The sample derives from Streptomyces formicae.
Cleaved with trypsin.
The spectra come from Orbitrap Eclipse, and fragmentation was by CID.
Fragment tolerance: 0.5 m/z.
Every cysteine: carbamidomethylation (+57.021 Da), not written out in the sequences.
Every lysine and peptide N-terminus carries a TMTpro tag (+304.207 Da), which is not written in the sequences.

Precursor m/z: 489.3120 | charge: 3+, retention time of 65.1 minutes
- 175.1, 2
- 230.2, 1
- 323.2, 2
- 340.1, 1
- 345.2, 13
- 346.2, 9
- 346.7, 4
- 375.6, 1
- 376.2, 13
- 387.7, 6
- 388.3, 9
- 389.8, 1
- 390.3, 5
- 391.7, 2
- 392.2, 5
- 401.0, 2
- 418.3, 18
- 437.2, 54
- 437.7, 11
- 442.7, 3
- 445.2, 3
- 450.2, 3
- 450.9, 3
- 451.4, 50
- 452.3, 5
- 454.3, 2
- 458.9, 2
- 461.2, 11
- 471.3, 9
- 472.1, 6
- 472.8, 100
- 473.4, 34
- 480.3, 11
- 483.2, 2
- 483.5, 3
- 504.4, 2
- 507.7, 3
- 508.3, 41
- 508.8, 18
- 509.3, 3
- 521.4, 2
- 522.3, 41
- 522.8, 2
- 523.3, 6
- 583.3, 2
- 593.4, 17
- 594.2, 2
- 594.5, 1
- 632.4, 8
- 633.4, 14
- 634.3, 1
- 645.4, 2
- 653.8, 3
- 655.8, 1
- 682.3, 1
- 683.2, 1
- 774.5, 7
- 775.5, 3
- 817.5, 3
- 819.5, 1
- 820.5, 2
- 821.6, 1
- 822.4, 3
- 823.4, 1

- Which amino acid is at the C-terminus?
  K, lysine.

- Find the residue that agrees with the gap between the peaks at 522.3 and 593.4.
  The residue mass of alanine (A) is 71.0, which matches the gap of 71.1.

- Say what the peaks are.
  346.7 y4(2+), 437.2 b6(2+), 451.4 y1, 452.3 y1 iso1, 472.8 b7(2+), 508.3 b8(2+), 522.3 y2, 593.4 y3, 594.2 y3 iso1, 774.5 b5, 775.5 b5 iso1

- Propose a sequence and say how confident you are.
  GAVIEVAAK
How sure: 0.98
Alternative assignments: n/a

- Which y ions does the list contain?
  y1, y2, y3 and y4.

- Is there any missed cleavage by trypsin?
  Count: 0.

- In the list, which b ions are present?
  b5, b6, b7 and b8.

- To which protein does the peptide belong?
  MaoC family protein (KY5_4770, A0A291QDZ2), residues 100 to 108.